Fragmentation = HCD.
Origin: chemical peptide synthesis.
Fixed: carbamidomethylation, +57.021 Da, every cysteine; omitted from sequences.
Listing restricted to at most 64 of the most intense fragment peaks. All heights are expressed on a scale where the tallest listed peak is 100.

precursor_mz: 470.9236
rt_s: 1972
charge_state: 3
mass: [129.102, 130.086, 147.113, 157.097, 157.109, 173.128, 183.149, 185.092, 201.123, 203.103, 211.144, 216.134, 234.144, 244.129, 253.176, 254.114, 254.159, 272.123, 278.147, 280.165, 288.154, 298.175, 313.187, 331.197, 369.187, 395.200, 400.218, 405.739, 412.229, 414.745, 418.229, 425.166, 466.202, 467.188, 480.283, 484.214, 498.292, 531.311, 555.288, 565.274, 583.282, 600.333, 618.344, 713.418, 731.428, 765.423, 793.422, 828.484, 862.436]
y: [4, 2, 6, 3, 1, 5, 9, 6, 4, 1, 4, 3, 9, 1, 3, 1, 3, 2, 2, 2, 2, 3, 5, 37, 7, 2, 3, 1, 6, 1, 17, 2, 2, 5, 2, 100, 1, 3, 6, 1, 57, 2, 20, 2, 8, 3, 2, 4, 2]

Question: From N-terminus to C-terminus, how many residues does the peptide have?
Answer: 13 residues long.

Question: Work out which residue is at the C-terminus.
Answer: The residue is lysine (K).

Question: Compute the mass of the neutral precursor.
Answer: Computed: 1409.749 Da. Method: (m/z − 1.00728) × 3.

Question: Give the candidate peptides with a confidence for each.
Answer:
1. RPDDVPLSLSPSK, almost certain

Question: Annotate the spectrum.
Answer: {"129.102": "y1-H2O", "130.086": "y1-NH3", "147.113": "y1", "157.097": "y3-H2O 2+", "173.128": "internal LS-CO", "183.149": "internal PL-CO", "185.092": "internal SP", "201.123": "internal LS", "211.144": "internal PL", "216.134": "y2-H2O", "234.144": "y2", "254.114": "internal SPS-H2O", "254.159": "b2", "272.123": "internal SPS", "280.165": "internal PLS-H2O", "288.154": "internal SLS", "298.175": "internal PLS", "313.187": "y3-H2O", "331.197": "y3", "369.187": "b3", "400.218": "y4-H2O", "405.739": "y8-H2O 2+", "414.745": "y8 2+", "418.229": "y4", "466.202": "b4-H2O", "467.188": "b4-NH3", "484.214": "b4", "498.292": "internal PLSLS", "531.311": "y5", "555.288": "a5", "565.274": "b5-H2O", "583.282": "b5", "600.333": "y6-H2O", "618.344": "y6", "713.418": "y7-H2O", "731.428": "y7", "765.423": "a7", "793.422": "b7", "828.484": "y8", "862.436": "b8-H2O"}

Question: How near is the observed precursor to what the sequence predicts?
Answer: Theoretical m/z = 470.9244, thus error = -1.8 ppm.